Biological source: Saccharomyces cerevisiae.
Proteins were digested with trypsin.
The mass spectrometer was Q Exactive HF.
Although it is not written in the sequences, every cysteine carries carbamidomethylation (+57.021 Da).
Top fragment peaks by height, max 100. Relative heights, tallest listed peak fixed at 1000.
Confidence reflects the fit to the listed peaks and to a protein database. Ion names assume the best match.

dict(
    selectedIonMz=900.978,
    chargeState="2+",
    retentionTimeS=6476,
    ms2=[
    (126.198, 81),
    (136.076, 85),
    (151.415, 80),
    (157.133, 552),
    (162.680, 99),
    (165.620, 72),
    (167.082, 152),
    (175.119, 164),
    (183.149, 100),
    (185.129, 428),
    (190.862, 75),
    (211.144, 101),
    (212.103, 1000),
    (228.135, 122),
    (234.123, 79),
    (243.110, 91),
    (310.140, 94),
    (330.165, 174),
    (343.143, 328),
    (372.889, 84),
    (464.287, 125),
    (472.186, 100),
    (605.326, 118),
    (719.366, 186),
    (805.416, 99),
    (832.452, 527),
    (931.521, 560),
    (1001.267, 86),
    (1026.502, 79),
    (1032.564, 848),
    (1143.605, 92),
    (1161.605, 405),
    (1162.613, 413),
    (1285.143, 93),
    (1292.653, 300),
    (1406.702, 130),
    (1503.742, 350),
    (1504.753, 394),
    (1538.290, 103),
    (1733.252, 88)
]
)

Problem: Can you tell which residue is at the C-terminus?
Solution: Arginine, symbol R.

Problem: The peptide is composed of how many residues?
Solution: 16 residues in total.

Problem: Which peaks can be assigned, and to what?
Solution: 157.133 (a2); 175.119 (y1); 183.149 (int. LP-CO); 185.129 (b2); 211.144 (int. LP); 212.103 (int. PN); 228.135 (int. LN); 330.165 (int. ETV); 343.143 (int. PNM); 472.186 (int. PNME); 605.326 (y5); 719.366 (y6); 832.452 (y7); 931.521 (y8); 1032.564 (y9); 1143.605 (y10-H2O); 1161.605 (y10); 1162.613 (y10 iso1); 1292.653 (y11); 1406.702 (y12); 1503.742 (y13); 1504.753 (y13 iso1)

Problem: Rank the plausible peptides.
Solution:
  ALLPNMETVLNSLTER (0.99)

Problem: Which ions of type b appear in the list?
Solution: b2.

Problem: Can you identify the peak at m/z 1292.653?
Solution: Peak at m/z 1292.653, assigned y11: the last 11 residues (METVLNSLTER), charge 1+.

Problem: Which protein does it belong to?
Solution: Eukaryotic translation initiation factor 3 subunit C (NIP1, P32497), residues 701 to 716.

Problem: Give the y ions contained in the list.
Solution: y1, y5, y6, y7, y8, y9, y10, y11, y12 and y13.